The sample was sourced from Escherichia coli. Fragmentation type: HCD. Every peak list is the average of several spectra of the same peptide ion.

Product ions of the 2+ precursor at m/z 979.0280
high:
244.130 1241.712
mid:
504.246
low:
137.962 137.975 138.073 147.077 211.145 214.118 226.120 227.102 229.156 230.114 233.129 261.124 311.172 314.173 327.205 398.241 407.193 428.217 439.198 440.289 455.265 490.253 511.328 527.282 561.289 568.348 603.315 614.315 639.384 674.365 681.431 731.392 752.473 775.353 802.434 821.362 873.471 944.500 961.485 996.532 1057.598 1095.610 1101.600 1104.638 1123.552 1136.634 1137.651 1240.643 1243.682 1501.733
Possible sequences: {"AILAAAGIAEDVKISELSEG": "90%"}
Modifications: none; Elemental formula: C85H145N21O31; Theoretical neutral mass: 1956.0415 Da; Share of listed intensity explained: 5%; Bonds covered: 7 of 19; Source protein: Small ribosomal subunit protein uS13 (rpsM, P0A7S9); Position in protein: 32-51; Organism: Escherichia coli
Assignments:
| m/z | ion |
|---|---|
| 440.289 | b(5)+ |
| 511.328 | b(6)+ |
| 568.348 | b(7)+ |
| 681.431 | b(8)+ |
| 752.473 | b(9)+ |
| 944.500 | y(9)-NH3+ |
| 996.532 | b(11)+ |
| 1095.610 | b(12)+ |